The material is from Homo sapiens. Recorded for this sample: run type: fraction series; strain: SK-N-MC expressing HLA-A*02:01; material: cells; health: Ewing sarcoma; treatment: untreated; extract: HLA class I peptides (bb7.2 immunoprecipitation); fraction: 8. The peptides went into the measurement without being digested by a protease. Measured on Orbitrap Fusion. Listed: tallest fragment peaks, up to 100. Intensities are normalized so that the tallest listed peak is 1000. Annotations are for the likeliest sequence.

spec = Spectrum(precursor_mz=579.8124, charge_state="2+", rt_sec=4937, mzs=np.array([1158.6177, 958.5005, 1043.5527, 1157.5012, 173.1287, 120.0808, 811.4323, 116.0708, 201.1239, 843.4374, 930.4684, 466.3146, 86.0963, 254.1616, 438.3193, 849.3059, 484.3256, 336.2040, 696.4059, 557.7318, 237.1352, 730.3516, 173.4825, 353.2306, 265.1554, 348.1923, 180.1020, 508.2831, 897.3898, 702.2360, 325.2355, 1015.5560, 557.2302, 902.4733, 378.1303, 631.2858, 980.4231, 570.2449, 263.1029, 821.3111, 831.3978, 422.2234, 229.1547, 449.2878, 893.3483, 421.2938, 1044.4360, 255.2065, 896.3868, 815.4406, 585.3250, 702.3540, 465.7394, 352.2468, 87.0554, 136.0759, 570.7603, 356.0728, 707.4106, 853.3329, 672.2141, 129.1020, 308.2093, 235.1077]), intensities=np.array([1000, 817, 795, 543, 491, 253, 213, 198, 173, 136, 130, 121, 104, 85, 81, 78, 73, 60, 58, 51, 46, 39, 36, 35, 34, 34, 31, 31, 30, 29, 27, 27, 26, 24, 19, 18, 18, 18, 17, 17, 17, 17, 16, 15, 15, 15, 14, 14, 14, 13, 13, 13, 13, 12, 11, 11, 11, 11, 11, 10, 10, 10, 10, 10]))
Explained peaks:
116.0708,y(1)
229.1547,y(2)
484.3256,y(4)
696.4059,y(6)
811.4323,y(7)
958.5005,y(8)
201.1239,b(2)
348.1923,b(3)
831.3978,b(7)
930.4684,b(8)
465.7394,b(8)^2
1043.5527,b(9)
466.3146,y(4)-H2O
173.1287,a(2)
902.4733,a(8)
1015.5560,a(9)
1158.6177,parent
235.1077,internal FD-CO
254.1616,internal PR
263.1029,internal FD
353.2306,internal PRV
378.1303,internal FDD
86.0963,imm L/I
120.0808,imm F
Likeliest peptide: SLFDDPRVLP, probability 99%
Mods: none | Formula: C53H83N13O16 | Calculated mass: 1157.6081 Da | Explained intensity: 75% | Cleavages seen: 7 of 9 | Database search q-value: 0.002 | Source protein: E3 ubiquitin-protein ligase TRIM13 (TRIM13, O60858) | Position in protein: 15-24 | Precursor neutral mass: 1157.610 Da | Stretches of unproven order: S1-L2, D5-P6